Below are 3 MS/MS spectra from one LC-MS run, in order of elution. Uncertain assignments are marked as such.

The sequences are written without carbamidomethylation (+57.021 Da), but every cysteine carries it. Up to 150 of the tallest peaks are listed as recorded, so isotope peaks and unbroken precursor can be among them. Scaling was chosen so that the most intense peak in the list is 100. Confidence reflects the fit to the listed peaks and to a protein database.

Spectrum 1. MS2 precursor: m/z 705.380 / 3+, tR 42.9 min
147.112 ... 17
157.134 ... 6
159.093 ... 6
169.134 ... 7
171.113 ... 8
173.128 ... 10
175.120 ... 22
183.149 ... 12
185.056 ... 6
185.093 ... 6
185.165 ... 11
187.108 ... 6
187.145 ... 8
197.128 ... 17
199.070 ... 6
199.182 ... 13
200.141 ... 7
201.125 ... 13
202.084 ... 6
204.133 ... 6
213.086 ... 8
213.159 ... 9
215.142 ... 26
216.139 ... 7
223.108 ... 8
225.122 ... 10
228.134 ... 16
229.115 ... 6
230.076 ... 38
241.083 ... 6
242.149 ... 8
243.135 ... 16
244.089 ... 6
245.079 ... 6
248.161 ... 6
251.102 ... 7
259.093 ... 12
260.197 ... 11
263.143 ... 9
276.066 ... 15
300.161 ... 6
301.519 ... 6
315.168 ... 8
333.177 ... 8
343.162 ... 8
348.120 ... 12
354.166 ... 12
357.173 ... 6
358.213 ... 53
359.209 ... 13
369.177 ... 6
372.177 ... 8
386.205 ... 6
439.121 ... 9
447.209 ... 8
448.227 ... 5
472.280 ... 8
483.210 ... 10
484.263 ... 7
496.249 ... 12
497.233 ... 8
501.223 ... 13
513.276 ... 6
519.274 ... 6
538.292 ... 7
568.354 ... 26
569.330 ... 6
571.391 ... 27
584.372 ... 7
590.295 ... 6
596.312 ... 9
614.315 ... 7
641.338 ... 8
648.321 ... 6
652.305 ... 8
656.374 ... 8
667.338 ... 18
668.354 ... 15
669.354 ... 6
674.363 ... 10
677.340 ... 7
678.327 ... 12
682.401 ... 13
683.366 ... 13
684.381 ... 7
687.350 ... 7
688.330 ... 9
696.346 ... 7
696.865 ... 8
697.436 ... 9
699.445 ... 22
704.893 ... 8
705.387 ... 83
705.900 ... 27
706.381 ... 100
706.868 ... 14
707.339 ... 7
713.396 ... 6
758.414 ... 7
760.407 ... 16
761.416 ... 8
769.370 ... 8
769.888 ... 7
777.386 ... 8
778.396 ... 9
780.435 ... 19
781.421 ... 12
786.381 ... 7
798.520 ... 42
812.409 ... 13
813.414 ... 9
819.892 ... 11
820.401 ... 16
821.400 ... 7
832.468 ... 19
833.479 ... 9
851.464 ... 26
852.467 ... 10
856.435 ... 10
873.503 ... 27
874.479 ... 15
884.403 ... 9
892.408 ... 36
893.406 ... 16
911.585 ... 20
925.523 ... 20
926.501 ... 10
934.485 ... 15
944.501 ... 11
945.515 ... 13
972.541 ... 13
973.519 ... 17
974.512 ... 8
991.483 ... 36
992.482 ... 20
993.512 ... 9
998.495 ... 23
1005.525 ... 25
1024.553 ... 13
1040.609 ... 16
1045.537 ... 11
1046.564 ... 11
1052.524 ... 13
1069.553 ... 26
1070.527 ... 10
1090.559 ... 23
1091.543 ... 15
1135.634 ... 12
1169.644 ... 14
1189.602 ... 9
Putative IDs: no reliable match

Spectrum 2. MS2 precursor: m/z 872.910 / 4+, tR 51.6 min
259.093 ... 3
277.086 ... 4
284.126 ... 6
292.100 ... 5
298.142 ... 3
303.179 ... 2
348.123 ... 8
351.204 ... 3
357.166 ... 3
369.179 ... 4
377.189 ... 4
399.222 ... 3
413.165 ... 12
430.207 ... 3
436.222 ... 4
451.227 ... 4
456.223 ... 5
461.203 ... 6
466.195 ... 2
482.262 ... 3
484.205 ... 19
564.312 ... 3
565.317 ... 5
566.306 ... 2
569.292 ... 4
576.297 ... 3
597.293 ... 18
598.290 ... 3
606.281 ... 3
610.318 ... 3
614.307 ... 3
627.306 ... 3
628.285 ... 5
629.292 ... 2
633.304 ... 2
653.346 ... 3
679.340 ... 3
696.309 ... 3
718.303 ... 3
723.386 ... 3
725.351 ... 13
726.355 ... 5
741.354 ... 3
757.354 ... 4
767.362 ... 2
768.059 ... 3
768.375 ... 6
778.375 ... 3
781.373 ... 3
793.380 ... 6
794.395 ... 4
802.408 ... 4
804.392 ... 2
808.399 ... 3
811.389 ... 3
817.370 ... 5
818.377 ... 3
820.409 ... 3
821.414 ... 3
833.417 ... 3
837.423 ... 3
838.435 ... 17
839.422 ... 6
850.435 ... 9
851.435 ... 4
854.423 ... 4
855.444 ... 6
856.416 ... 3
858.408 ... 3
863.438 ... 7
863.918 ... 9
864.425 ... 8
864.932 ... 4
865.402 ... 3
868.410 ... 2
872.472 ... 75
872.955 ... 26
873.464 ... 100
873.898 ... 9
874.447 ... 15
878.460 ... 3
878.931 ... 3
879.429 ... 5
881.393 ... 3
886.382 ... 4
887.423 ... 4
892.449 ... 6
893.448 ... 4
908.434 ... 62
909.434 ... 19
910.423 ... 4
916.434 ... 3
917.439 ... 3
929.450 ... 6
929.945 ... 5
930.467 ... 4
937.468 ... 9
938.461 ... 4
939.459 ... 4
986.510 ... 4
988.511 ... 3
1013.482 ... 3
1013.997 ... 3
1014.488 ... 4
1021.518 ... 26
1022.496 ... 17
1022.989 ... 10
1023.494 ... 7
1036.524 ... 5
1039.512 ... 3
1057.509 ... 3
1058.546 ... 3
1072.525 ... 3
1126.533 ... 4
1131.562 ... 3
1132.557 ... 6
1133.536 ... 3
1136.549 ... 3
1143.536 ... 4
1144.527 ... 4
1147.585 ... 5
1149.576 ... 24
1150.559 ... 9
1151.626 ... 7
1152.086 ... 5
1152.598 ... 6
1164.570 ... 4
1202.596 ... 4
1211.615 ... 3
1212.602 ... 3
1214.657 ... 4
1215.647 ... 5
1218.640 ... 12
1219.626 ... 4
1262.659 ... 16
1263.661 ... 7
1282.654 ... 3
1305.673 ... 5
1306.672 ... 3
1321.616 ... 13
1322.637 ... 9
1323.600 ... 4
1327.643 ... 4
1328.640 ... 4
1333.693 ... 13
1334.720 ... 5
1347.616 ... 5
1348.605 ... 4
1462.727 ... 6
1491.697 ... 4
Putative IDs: no reliable match

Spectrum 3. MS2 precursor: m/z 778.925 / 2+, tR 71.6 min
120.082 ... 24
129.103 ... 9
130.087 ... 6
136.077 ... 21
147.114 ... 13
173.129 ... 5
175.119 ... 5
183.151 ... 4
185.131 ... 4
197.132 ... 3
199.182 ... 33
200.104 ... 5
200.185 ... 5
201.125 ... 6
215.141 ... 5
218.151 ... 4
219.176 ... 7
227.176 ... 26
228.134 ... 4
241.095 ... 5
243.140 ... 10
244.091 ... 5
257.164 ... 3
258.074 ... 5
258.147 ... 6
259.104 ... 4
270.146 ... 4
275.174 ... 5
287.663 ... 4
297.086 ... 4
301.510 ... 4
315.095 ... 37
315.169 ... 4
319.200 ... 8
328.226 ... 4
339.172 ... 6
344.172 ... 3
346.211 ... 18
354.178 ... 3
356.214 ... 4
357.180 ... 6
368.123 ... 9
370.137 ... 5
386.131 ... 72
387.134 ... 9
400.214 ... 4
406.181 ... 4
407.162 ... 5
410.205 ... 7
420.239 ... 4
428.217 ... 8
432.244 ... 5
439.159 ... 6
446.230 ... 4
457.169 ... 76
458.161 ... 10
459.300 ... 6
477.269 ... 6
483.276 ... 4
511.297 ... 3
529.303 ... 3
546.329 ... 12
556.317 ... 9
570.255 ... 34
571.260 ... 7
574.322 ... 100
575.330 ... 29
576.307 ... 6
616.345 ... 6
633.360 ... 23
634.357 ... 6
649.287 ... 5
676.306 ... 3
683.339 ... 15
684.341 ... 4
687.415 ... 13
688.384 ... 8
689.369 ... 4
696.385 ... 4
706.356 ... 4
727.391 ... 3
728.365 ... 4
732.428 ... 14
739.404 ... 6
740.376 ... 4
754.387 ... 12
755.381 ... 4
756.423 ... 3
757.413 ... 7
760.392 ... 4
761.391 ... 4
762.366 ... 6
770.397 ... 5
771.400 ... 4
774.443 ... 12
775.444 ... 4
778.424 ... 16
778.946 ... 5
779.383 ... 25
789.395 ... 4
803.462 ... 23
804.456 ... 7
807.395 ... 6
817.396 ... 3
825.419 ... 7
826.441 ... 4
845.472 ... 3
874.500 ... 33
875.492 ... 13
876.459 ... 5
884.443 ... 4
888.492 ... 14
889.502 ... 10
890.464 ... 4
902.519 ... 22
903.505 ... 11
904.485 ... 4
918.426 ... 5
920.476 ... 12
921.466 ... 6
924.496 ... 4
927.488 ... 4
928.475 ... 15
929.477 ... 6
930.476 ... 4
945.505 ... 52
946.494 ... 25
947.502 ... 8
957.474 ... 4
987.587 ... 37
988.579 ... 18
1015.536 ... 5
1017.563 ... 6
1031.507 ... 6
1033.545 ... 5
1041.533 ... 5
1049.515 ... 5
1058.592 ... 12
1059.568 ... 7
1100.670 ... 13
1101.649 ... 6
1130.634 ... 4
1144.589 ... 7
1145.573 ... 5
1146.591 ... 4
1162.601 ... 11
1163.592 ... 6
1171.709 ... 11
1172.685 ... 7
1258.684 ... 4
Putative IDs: {"[Formyl]-NDGAAILAAVSSIAQK": "probable, 90%"}
Ions assigned: 147.114 -> y1+; 275.174 -> y2+; 346.211 -> y3+; 459.300 -> y4+; 546.329 -> y5+; 633.360 -> y6+; 732.428 -> y7+; 803.462 -> y8+; 874.500 -> y9+; 987.587 -> y10+; 1100.670 -> y11+; 1171.709 -> y12+; 258.074 -> b2+; 315.095 -> b3+; 386.131 -> b4+; 457.169 -> b5+; 570.255 -> b6+; 683.339 -> b7+; 754.387 -> b8+; 825.419 -> b9+; 924.496 -> b10+; 129.103 -> y1-H2O+; 130.087 -> y1-NH3+; 257.164 -> y2-H2O+; 258.147 -> y2-NH3+; 529.303 -> y5-NH3+; 297.086 -> b3-H2O+; 368.123 -> b4-H2O+; 439.159 -> b5-H2O+; 807.395 -> b9-H2O+; 770.397 -> parent-NH3++; 173.129 -> int. SI-CO; 185.131 -> int. AI; 199.182 -> int. IL-CO; 200.104 -> int. AQ; 201.125 -> int. SI; 227.176 -> int. IL; 200.185 -> int. IL-CO iso1; 387.134 -> b4+ iso1; 571.260 -> b6+ iso1; 684.341 -> b7+ iso1

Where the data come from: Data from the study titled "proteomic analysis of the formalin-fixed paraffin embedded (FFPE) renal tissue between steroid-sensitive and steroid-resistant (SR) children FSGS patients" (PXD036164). The origin of the sample is Homo sapiens. Sample details: material: kidney biopsy, formalin-fixed paraffin-embedded; clinical group: focal segmental glomerulosclerosis (children). Digestion enzyme: trypsin. Instrument and fragmentation method: Q Exactive HF, HCD.